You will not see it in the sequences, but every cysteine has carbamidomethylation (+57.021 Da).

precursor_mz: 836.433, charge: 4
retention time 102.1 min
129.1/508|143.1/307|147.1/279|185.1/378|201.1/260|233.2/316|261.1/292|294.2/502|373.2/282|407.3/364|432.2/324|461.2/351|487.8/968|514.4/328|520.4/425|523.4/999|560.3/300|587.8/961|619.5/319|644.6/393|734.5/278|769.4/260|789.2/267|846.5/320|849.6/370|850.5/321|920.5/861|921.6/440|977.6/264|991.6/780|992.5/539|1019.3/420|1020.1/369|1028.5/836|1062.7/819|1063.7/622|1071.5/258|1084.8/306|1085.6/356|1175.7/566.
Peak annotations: 147.1 [y1 +K], 294.2 [y2 +F], 407.3 [y3 +L], 520.4 [y4 +L], 261.1 [y4++], 619.5 [y5 +V], 734.5 [y6 +D], 849.6 [y7 +D], 991.6 [y9 +AA], 1062.7 [y10 +A], 1175.7 [y11 +L], 461.2 [b4], 560.3 [b5 +V], 846.5 [b9], 487.8 [b10++ +Q], 523.4 [b11++ +A], 587.8 [b12++ +E], 644.6 [b13++ +I], 977.6 [b18++], 1084.8 [b20++ +TL], 129.1 [y1-H2O], 920.5 [y8 or b17++], 992.5 [y9 isotope], 1063.7 [y10 isotope]
Potential peptides: {"GHHEVGTAGQAEINYKFNTLLAAADDVLLFK": "99%"}
PTMs: none
Calculated monoisotopic mass: 3341.7044 Da
Cleavages seen: 18 of 30
Protein's organism: Mycolicibacterium smegmatis
Residues whose order the peaks leave open: G1-E4, G6-G9, N14-N18, T19-L20

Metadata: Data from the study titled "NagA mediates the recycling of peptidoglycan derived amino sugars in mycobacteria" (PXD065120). Derived from Mycolicibacterium smegmatis. Recorded for this sample: material: whole cells; medium: Middlebrook 7H9; time: mid-exponential phase (OD600 0.8); genotype: wild type. The digest was prepared with trypsin. The instrument used was Orbitrap Fusion. Low-resolution MS/MS; allow 0.5 m/z on fragment masses.